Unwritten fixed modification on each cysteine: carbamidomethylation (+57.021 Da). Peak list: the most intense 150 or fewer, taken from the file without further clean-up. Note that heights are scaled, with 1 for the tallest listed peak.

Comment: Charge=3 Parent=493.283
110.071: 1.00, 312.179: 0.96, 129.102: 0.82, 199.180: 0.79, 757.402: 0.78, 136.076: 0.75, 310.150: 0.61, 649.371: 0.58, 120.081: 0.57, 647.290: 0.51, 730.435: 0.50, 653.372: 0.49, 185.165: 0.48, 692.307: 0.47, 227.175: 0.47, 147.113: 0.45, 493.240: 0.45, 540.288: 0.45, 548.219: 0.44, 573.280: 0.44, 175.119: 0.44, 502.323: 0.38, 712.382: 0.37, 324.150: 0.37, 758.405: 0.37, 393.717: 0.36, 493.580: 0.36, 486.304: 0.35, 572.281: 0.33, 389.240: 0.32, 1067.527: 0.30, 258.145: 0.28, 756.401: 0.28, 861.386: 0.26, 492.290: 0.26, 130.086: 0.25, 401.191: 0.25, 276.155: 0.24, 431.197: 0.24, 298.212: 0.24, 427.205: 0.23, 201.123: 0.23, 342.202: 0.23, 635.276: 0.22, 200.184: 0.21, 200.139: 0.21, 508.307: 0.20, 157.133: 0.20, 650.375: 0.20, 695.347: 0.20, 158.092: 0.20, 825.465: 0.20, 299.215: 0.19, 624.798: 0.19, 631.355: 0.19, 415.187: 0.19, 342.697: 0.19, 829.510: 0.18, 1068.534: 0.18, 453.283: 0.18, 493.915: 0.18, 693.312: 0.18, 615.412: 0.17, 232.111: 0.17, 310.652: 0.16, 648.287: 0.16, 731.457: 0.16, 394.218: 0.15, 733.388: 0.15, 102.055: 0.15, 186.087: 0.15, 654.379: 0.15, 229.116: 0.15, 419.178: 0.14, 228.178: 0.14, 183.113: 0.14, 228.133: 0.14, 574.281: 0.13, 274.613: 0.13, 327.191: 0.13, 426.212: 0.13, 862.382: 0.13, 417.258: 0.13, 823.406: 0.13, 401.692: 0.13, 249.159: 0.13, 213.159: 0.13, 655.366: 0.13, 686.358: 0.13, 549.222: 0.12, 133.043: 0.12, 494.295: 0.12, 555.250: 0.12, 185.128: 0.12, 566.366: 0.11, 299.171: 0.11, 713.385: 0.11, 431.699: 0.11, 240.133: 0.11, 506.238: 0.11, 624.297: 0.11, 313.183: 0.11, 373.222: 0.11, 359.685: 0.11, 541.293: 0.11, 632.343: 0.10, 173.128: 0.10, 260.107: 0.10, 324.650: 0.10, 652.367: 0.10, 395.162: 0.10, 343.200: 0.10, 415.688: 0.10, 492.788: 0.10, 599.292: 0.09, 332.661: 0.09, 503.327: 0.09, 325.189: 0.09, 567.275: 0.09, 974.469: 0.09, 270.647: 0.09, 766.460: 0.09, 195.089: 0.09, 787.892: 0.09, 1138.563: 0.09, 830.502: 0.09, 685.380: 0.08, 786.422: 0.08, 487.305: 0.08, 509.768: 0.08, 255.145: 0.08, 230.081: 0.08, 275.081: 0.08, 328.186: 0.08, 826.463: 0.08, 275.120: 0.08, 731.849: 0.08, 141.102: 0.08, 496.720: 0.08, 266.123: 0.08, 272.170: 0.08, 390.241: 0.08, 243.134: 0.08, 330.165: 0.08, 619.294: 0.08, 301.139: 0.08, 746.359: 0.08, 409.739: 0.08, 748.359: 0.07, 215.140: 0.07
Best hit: CVKPGGLLLIDHR (99%)
Mods: only the fixed ones; Theoretical neutral mass: 1476.8235 Da; Matched intensity: 20%; Bond coverage: 9 of 12; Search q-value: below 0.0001; Measured neutral mass: 1476.827 Da; Stretches of unproven order: C1-V2, K3-P4
Peak identities:
| m/z | ion |
|---|---|
| 110.071 | H immonium |
| 133.043 | a1 |
| 158.092 | y1-NH3 |
| 175.119 | y1 |
| 228.133 | internal GGL |
| 232.111 | a2 |
| 243.134 | b4²⁺ |
| 260.107 | b2 |
| 270.647 | y4²⁺ |
| 312.179 | y2 |
| 313.183 | y2 13C |
| 325.189 | internal PGGL |
| 327.191 | y5²⁺ |
| 342.202 | internal LID |
| 427.205 | y3 |
| 540.288 | y4 |
| 541.293 | y4 13C |
| 599.292 | b6 |
| 652.367 | b12²⁺ |
| 653.372 | y5 |
| 654.379 | y5 13C |
| 695.347 | b7-NH3 |
| 712.382 | b7 |
| 713.385 | b7 13C |
| 766.460 | y6 |
| 825.465 | b8 |
| 826.463 | b8 13C |
Probably co-isolated: RAYDEITENLTR (3+, m/z 494.25): b4 506.238, b5 635.276, y6 733.388, b6 748.359

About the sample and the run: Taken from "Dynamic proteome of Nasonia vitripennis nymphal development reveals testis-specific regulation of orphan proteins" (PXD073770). Source species: Nasonia vitripennis. Peptides were generated by digestion with trypsin. Which instrument? Q Exactive HF.